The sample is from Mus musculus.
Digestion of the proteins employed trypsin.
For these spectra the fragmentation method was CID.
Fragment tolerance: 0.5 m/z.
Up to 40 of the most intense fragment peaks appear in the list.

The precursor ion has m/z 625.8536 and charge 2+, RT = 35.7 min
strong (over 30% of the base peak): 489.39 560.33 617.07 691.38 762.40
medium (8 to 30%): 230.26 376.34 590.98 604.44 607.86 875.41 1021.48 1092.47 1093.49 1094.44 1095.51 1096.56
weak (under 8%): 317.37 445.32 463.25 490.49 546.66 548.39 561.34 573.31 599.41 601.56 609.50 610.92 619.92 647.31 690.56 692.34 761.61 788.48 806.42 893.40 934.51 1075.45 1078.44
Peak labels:
* 376.34 = y1
* 489.39 = y2
* 604.44 = y3
* 691.38 = y4
* 806.42 = y5
* 934.51 = y6
* 317.37 = b1
* 445.32 = b2
* 560.33 = b3
* 647.31 = b4
* 762.40 = b5
* 875.41 = b6
* 788.48 = y5-H2O
* 617.07 = p-H2O(2+)
* 490.49 = y2 13C
* 561.34 = b3 13C
* 692.34 = y4 13C
Matches:
1. [TMT6plex]-SQDSDLK[TMT6plex] | high
PTMs: a TMT 6/10/11-plex tag on the N-terminus and a TMT 6/10/11-plex tag on K7 | Formula: C47[13C]8H93N11[15N]2O19 | Calculated mass: 1249.6920 Da | Share of listed intensity explained: 74% | Cleavages seen: 6 of 6 | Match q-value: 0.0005 | Measured neutral mass: 1249.693 Da | Order not fixed by the main ion series: none